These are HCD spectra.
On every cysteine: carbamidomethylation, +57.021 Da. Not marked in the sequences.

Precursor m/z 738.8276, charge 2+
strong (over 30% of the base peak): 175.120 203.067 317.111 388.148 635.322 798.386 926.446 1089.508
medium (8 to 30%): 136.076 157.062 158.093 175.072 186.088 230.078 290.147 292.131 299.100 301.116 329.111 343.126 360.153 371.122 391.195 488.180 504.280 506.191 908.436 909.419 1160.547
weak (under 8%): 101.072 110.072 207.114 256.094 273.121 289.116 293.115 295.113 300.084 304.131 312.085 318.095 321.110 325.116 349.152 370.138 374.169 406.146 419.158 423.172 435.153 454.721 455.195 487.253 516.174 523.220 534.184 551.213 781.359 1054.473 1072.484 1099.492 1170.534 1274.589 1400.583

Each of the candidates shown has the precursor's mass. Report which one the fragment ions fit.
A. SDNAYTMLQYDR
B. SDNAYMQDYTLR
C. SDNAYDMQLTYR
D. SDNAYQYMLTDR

Pick D, SDNAYQYMLTDR.

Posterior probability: 0.99
Annotated peaks: 798.386 y6, 1089.508 y8, 926.446 y7, 175.120 y1, 317.111 b3, 635.322 y5, 388.148 b4, 203.067 b2, 909.419 y7-NH3, 504.280 y4, 1160.547 y9, 136.076 immonium Y, 391.195 y3, 158.093 y1-NH3, 292.131 internal-YQ, 360.153 a4, 186.088 internal-NA, 175.072 a2, 230.078 internal-DN, 299.100 b3-H2O, 290.147 y2, 908.436 y7-H2O, 301.116 internal-DNA, 371.122 b4-NH3, 289.116 a3, 370.138 b4-H2O, 374.169 y3-NH3, 1274.589 y10, 349.152 internal-NAY, 455.195 internal-YQY, 551.213 b5, 423.172 internal-QYM, 295.113 internal-YM, 273.121 y2-NH3, 487.253 y4-NH3, 534.184 b5-NH3, 454.721 y7-H2O 2+, 1072.484 y8-NH3, 101.072 immonium Q, 300.084 b3-NH3, 523.220 a5, 781.359 y6-NH3